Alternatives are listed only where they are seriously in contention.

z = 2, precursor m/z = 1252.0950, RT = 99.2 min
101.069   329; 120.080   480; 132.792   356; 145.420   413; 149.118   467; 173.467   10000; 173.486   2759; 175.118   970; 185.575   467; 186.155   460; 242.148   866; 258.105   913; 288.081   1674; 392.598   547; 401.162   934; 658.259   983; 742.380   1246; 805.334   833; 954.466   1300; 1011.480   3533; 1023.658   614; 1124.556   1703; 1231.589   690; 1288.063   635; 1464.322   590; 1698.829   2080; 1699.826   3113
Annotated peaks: 101.069 (imm. Q), 120.080 (imm. F), 175.118 (y1), 242.148 (internal-LQ), 258.105 (internal-QE), 288.081 (b3), 401.162 (b4), 658.259 (b6), 742.380 (y6), 805.334 (b7), 954.466 (y8), 1011.480 (y9), 1124.556 (y10), 1698.829 (y15), 1699.826 (y15 13C)
Interpretation: DGDLQEFPYNSILGPDFGYVTR
Assignment confidence: probable
Mass error: +2.0 ppm
Bond coverage: 9 of 21
From protein: Arginine deiminase type-2 (ROHU_011316, A0A498LR20)
Location: 330-351
Protein's organism: Labeo rohita
Measured neutral mass: 2502.175 Da

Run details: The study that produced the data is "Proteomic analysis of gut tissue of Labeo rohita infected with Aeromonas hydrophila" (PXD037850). The sample comes from Labeo rohita. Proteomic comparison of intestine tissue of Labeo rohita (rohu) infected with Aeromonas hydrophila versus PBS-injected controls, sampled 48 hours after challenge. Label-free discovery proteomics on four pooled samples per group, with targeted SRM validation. Sample details: material: intestine tissue; treatment: vehicle (PBS injection); time: 48 hours post infection. For digestion, trypsin was used. Setup: Orbitrap Fusion, HCD.